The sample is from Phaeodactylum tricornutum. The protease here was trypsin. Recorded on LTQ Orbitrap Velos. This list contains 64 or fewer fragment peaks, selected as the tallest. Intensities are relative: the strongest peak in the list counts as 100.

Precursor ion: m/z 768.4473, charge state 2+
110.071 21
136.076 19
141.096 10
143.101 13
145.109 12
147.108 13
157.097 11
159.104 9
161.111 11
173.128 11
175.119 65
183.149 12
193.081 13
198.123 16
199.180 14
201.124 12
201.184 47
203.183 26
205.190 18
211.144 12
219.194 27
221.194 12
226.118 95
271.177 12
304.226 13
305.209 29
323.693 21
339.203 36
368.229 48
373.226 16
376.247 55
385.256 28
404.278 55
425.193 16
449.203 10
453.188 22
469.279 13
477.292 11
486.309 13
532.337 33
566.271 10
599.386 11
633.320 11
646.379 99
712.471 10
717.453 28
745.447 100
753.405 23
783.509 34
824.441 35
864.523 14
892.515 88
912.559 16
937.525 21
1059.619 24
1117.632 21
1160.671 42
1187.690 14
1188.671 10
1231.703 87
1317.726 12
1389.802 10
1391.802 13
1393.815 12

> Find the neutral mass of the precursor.
Taking the proton mass 1.00728 off the m/z and then multiplying by 2 gives 1534.880 Da.

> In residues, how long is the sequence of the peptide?
Length: 11 residues.

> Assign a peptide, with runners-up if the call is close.
  (+304.21)-ATFEALITPLR (90%)

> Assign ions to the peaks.
175.119: y1, 271.177: y2-NH3, 368.229: y3-NH3, 376.247: b1, 385.256: y3, 449.203: int TFEA, 469.279: y4-NH3, 477.292: b2, 486.309: y4, 599.386: y5, 712.471: y6, 753.405: b4, 783.509: y7, 824.441: b5, 912.559: y8, 937.525: b6, 1059.619: y9, 1160.671: y10

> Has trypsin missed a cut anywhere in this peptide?
None.